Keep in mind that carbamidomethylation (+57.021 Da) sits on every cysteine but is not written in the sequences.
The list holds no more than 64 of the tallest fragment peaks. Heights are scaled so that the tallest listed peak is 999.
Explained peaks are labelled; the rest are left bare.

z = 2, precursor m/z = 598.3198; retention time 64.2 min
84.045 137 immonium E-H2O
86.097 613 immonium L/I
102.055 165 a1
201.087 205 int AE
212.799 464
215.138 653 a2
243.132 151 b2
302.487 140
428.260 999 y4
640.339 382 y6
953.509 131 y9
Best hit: EIAELPDPVGR
Match confidence: probable
Explained intensity: 85% | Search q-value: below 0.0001 | Observed mass: 1194.625 Da | Residues whose order the peaks leave open: E1-I2, A3-L5, P6-D7, P8-R11

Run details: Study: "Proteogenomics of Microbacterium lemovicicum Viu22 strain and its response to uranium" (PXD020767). Biological source: Microbacterium sp. LEw-1055. Recorded for this sample: strain: Viu22. The protease here was trypsin. Spectra were acquired on Q Exactive HF.